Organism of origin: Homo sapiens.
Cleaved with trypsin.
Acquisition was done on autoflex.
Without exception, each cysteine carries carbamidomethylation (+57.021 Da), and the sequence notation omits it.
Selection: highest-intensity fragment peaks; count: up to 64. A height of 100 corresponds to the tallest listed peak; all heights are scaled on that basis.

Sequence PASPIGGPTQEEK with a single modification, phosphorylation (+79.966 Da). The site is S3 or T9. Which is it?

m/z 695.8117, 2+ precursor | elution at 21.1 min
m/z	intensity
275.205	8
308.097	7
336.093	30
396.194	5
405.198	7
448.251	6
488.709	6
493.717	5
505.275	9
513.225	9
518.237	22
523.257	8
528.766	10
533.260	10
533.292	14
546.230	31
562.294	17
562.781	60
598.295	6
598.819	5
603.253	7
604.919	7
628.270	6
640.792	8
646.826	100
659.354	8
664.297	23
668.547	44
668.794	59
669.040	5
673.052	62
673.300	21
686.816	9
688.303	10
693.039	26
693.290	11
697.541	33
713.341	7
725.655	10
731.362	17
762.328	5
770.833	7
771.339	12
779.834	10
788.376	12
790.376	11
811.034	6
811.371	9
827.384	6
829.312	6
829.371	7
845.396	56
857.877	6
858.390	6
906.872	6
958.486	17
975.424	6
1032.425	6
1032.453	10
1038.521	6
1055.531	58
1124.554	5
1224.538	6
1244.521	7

A fit to b5 at 546.230, y8 at 845.396 and y10 at 1055.531 is obtained with S3 and not with T9. Localized to S3: PAS(+79.97)PIGGPTQEEK.

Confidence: near certain
Fragment assignments:
405.198 y3
533.260 y4
731.362 y6
788.376 y7
845.396 y8
958.486 y9
1055.531 y10
336.093 b3
546.230 b5
603.253 b6
858.390 b9
1244.521 b12
713.341 y6-H2O
771.339 y7-NH3
827.384 y8-H2O
1038.521 y10-NH3
1124.554 y11-H3PO4
562.781 y11-H3PO4^2
598.295 y12-H3PO4^2
448.251 b5-H3PO4
505.275 b6-H3PO4
562.294 b7-H3PO4
659.354 b8-H3PO4
308.097 a3
518.237 a5
646.826 parent-H3PO4^2
686.816 parent-H2O^2